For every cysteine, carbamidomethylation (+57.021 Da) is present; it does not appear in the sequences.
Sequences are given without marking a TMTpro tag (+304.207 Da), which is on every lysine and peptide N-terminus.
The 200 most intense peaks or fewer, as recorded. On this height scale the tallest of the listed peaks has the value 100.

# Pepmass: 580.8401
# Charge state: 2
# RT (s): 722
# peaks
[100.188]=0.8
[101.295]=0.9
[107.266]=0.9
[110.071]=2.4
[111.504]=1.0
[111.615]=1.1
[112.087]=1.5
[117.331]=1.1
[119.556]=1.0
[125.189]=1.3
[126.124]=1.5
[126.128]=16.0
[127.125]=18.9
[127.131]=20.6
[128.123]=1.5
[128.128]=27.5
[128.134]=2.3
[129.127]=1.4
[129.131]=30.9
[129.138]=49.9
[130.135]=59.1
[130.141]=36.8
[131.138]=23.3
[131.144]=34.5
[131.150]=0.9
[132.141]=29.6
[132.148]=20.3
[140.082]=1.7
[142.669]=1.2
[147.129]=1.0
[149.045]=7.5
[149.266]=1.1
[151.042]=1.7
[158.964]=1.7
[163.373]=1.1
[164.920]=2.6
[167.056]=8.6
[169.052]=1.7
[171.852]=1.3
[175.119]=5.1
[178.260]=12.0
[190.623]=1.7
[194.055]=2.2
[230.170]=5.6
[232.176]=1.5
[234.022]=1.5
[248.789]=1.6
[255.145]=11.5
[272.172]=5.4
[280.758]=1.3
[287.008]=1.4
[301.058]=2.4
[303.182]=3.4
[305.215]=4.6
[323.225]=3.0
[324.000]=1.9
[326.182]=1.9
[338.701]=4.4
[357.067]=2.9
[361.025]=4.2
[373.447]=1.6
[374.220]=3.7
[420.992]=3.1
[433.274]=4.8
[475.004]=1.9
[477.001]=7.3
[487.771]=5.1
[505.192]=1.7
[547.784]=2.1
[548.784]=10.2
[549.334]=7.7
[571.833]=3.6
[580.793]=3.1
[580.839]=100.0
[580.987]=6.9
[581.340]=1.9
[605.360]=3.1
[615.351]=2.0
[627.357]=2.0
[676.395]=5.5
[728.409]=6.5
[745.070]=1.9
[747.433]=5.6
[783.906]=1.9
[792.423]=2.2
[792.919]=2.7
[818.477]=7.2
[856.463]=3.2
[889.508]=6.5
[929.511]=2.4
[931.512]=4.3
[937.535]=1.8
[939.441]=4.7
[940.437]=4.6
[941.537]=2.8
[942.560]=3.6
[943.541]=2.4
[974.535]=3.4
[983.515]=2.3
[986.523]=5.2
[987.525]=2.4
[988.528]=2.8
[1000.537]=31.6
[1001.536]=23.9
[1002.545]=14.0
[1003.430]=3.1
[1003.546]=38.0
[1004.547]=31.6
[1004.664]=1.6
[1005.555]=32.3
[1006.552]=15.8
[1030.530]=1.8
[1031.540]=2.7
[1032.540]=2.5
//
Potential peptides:
  QTAAAAAPR (prob. 99%)
Mass error: +1.9 ppm; Matched intensity: 58%; Cleavages seen: 8 of 8; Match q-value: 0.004; Organism: Mus musculus; Neutral mass: 1159.666 Da; Termini: one end was not made by the enzyme
Matched peaks:
580.84 → precursor^2+
130.14 → reporter ion
129.14 → reporter ion
130.14 → reporter ion
131.14 → reporter ion
129.13 → reporter ion
132.14 → reporter ion
128.13 → reporter ion
131.14 → reporter ion
127.13 → reporter ion
132.15 → reporter ion
127.13 → reporter ion
126.13 → reporter ion
255.15 → y2-NH3
818.48 → b6
728.41 → y8
889.51 → b7
747.43 → b5
676.40 → b4
272.17 → y2
175.12 → y1
433.27 → b1
305.22 → cleaved tag
571.83 → precursor-H2O^2+
605.36 → b3
128.13 → reporter ion
627.36 → y7
326.18 → y3-NH3
581.34 → precursor^2+ M+1
112.09 → immonium R-NH3
128.12 → reporter ion
126.12 → reporter ion
129.13 → reporter ion
131.15 → reporter ion

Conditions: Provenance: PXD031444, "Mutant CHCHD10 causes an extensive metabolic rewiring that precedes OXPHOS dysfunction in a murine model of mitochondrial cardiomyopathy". This one is from Mus musculus. Sample details: material: heart. Digestion protease: trypsin. Instrument used: Orbitrap Fusion Lumos. Fragmentation used: HCD.